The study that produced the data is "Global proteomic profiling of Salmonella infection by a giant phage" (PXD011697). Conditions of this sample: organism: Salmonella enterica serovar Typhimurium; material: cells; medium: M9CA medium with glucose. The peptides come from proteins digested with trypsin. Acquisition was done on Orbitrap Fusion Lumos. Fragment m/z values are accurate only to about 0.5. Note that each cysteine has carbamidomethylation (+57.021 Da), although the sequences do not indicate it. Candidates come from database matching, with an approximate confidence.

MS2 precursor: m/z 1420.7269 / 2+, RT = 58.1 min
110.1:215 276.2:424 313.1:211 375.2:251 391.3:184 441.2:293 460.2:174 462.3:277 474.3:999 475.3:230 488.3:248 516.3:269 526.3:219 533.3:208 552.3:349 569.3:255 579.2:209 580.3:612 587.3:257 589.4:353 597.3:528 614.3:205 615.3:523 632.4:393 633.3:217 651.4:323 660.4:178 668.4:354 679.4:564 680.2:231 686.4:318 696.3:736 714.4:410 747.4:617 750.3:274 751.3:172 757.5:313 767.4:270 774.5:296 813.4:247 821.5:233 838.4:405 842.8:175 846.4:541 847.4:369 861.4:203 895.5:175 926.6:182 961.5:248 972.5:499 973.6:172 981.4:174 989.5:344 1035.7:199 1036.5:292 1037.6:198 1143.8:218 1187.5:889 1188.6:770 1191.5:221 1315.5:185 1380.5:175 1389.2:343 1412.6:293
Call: QLAM(ox)HVAASKPEFVKPEDVSADVVEK
ID confidence: 99%
PTMs: oxidation on M4 | Theoretical neutral mass: 2839.4426 Da | Error: -1.2 ppm | Matched intensity: 58% | Bond coverage: 16 of 25 | Observed mass: 2839.439 Da
Matched peaks:
y2 +EK 276.2
y3 +V 375.2
y4 +V 474.3
y5 +D 589.4
y6 +A 660.4
y7 +S 747.4
y8 +V 846.4
y9 +D 961.5
y11 +PE 1187.5
y12 +K 1315.5
b3 +QLA 313.1
b4 +M(ox) 460.2
b5 +H 597.3
b6 +V 696.3
b7 +A 767.4
b8 +A 838.4
b5-H2O 579.2
b5-NH3 580.3
b6-NH3 679.4
b7-NH3 750.3
b8-NH3 821.5
b10-H2O 1035.7
b10-NH3 1036.5
a5 569.3
a6 668.4
Imm-H 110.1
y4+i 475.3
b6-NH3+i 680.2
b7-NH3+i 751.3
y8+i 847.4
b10-NH3+i 1037.6
y11+i 1188.6